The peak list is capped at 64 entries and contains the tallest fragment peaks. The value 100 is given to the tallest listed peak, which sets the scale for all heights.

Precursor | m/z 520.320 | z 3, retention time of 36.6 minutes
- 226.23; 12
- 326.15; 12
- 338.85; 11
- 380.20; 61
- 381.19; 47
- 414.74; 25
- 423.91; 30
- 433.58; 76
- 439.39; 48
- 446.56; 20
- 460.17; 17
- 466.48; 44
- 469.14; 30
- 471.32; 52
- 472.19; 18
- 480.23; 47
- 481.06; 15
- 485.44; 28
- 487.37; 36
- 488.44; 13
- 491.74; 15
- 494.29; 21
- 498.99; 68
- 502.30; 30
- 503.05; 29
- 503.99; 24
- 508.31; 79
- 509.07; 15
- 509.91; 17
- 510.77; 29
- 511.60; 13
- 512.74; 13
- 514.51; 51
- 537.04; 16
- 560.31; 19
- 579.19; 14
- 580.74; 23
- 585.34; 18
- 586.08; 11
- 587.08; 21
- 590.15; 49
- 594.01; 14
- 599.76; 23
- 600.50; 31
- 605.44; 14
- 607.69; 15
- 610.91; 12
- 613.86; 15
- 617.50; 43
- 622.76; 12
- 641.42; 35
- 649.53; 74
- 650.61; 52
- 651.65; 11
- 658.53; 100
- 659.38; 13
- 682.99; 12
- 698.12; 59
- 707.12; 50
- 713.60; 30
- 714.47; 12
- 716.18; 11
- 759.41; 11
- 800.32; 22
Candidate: SGVHKLHSLIGLGIK (99%)
Bonds covered: 7 of 14
Neutral mass: 1557.938 Da
Order taken from the database: S1-V3, K5-H7, G11-I14
Peak identities:
- 226.23; 12 (b3-H2O)
- 326.15; 12 (?)
- 338.85; 11 (?)
- 380.20; 61 (b7++)
- 381.19; 47 (?)
- 414.74; 25 (?)
- 423.91; 30 (b8++)
- 433.58; 76 (?)
- 439.39; 48 (y12+++)
- 446.56; 20 (?)
- 460.17; 17 (?)
- 466.48; 44 (?)
- 469.14; 30 (?)
- 471.32; 52 (?)
- 472.19; 18 (?)
- 480.23; 47 (b9++)
- 481.06; 15 (?)
- 485.44; 28 (?)
- 487.37; 36 (y5)
- 488.44; 13 (y5 isotope)
- 491.74; 15 (?)
- 494.29; 21 (?)
- 498.99; 68 (?)
- 502.30; 30 (?)
- 503.05; 29 (?)
- 503.99; 24 (?)
- 508.31; 79 (?)
- 509.07; 15 (?)
- 509.91; 17 (?)
- 510.77; 29 (?)
- 511.60; 13 (?)
- 512.74; 13 (?)
- 514.51; 51 (p-H2O+++)
- 537.04; 16 (b10++)
- 560.31; 19 (?)
- 579.19; 14 (?)
- 580.74; 23 (?)
- 585.34; 18 (?)
- 586.08; 11 (?)
- 587.08; 21 (?)
- 590.15; 49 (y11++)
- 594.01; 14 (?)
- 599.76; 23 (?)
- 600.50; 31 (y6)
- 605.44; 14 (b6-NH3)
- 607.69; 15 (?)
- 610.91; 12 (?)
- 613.86; 15 (?)
- 617.50; 43 (?)
- 622.76; 12 (?)
- 641.42; 35 (?)
- 649.53; 74 (?)
- 650.61; 52 (?)
- 651.65; 11 (?)
- 658.53; 100 (y12++)
- 659.38; 13 (?)
- 682.99; 12 (?)
- 698.12; 59 (?)
- 707.12; 50 (b14++)
- 713.60; 30 (y7)
- 714.47; 12 (y7 isotope)
- 716.18; 11 (?)
- 759.41; 11 (b7)
- 800.32; 22 (?)

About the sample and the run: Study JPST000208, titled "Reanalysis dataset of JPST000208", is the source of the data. Organism: Homo sapiens. Sample conditions: material: cultured cells; health: colorectal cancer; mixed cell lines: SW480 (non-metastatic) and SW620 (metastatic). Enzymatic digestion was performed using trypsin. Data acquired on LTQ Orbitrap Velos. The fragment scans are low resolution (about ±0.5 m/z).